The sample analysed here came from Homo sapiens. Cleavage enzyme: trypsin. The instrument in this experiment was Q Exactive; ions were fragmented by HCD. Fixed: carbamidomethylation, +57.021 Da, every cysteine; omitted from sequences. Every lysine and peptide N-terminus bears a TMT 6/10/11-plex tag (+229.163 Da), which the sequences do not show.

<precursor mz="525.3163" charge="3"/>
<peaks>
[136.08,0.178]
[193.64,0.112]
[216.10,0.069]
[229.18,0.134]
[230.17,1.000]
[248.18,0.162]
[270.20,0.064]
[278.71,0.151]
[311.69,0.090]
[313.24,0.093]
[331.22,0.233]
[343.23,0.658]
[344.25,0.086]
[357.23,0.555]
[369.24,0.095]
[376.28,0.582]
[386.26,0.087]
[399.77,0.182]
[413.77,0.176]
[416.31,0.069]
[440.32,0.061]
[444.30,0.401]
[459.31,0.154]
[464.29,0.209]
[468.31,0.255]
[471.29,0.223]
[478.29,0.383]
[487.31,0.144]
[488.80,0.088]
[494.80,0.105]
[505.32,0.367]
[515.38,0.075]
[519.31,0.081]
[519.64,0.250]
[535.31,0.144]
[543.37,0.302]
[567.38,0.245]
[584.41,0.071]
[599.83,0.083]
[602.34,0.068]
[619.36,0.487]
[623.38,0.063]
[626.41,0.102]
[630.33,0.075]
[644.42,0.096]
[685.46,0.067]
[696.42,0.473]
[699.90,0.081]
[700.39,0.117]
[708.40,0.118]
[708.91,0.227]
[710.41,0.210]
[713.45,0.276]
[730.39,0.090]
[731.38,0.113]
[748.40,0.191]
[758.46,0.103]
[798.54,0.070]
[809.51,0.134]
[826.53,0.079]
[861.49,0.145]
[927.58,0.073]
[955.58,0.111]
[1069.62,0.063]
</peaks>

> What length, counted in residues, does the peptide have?
Peptide length = 9 residues.

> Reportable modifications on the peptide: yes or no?
No modification to report.

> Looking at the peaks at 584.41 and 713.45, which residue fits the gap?
They sit 129.04 apart, and that matches glutamate (E) (residue mass 129.04).

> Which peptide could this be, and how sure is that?
#1 RVVELENEK 0.99

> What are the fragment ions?
230.17,whole tag
376.28,y1
357.23,b4^2+
619.36,y3
696.42,b4-17
478.29,b6^2+
505.32,y2
713.45,b4
468.31,b2-17
519.64,precursor-17^3+
567.38,b3-17
748.40,y4
413.77,b5^2+
861.49,y5
535.31,b7^2+
487.31,y2-18
809.51,b5-17
731.38,y4-17
193.64,b1^2+
955.58,b6
730.39,y4-18
599.83,b8^2+
519.31,precursor-18^3+
826.53,b5
927.58,a6
584.41,b3
798.54,a5
602.34,y3-17
685.46,a4
1069.62,b7

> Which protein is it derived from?
Golgin subfamily B member 1 (GOLGB1, Q14789), residues 476 to 484.